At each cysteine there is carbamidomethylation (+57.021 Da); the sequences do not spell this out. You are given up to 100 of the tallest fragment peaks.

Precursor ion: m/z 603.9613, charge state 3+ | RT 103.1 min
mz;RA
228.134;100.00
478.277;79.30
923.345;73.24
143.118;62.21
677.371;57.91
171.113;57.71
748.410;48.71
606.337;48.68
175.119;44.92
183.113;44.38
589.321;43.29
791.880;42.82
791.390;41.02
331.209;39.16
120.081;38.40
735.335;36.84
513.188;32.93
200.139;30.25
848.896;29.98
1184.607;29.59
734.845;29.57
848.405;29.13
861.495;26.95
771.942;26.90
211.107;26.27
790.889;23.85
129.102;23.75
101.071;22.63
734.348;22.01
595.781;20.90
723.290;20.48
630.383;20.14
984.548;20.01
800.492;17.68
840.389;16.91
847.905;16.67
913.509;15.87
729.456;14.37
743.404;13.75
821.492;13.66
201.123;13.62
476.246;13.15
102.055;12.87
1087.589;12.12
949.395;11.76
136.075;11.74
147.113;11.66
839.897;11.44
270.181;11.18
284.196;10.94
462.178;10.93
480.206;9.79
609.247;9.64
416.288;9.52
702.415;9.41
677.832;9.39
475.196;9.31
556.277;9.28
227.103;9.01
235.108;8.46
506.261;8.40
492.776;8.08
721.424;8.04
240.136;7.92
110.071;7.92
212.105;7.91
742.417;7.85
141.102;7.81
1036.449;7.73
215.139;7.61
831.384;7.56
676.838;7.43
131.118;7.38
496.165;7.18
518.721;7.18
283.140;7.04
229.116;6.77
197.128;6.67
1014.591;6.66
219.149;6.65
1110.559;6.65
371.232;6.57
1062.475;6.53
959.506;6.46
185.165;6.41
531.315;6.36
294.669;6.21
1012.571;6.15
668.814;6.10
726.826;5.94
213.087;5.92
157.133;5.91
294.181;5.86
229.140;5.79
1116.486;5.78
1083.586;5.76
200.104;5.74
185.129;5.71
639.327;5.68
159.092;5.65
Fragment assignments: Imm-Q (101.071), Imm-E (102.055), Imm-F (120.081), int. LA-CO (157.133), y1 (175.119), int. LA (185.129), int. AQ (200.104), a2 (200.139), b2-NH3 (211.107), int. NP (212.105), int. PE (227.103), b2 (228.134), y3 (331.209), y4 (478.277), int. NIDE(+23.96) (496.165), y5 (606.337), b5 (609.247), y12-H2O^2+ (668.814), y6 (677.371), b6 (723.290), y13-NH3^2+ (726.826), y13^2+ (735.335), y7 (748.410), y14^2+ (791.880), y15-H2O^2+ (839.897), y15-NH3^2+ (840.389), y15^2+ (848.896), y8 (861.495), b9 (1062.475), y10 (1087.589), b10-NH3 (1116.486), y11-NH3 (1184.607)
Sequences that fit:
1. LNIDENPELAAQFGVR, carrying an aluminium ion in place of three protons (+23.958 Da) at an undetermined site (prob. 90%)
Measured neutral mass: 1808.862 Da

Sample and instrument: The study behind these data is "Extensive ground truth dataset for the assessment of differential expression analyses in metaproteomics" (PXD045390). Proteolysis: trypsin. Recorded with HCD fragmentation (instrument: Orbitrap Exploris 480).